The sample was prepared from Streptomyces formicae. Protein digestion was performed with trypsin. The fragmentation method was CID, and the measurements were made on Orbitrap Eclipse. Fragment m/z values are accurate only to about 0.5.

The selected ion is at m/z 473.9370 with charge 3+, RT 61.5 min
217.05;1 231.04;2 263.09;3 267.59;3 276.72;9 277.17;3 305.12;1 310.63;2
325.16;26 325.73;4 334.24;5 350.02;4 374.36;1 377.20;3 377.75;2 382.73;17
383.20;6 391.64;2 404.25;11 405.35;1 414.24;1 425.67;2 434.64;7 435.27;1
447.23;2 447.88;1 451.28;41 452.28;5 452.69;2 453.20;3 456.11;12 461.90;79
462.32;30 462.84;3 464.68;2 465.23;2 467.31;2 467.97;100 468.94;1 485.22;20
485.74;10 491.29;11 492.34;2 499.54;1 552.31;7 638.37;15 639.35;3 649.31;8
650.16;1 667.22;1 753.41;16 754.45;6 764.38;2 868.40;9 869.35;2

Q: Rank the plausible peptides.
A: [+304.2071]-VSFDDTK[+304.2071]
Probability correct: 0.99
Lower-ranked matches: none in contention

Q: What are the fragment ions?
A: y2++ = 276.72; y3++ = 334.24; b4++ = 377.20; y4-H2O++ = 382.73; y4++ = 391.64; b1 = 404.25; b1 M+1 = 405.35; b5++ = 434.64; y1 = 451.28; y1 M+1 = 452.28; y5++ = 465.23; parent-H2O+++ = 467.97; b6++ = 485.22; b2 = 491.29; b2 M+1 = 492.34; y2 = 552.31; b3 = 638.37; b3 M+1 = 639.35; y3-H2O = 649.31; y3-H2O M+1 = 650.16; b4 = 753.41; b4 M+1 = 754.45; y4-H2O = 764.38; b5 = 868.40; b5 M+1 = 869.35

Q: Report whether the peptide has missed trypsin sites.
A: Zero missed sites.

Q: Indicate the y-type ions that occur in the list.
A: y1, y2, y3, y4 and y5.

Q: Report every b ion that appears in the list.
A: b1, b2, b3, b4, b5 and b6.

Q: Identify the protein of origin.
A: Large ribosomal subunit protein uL1 (rplA, A0A291QDL4), residues 177 to 183.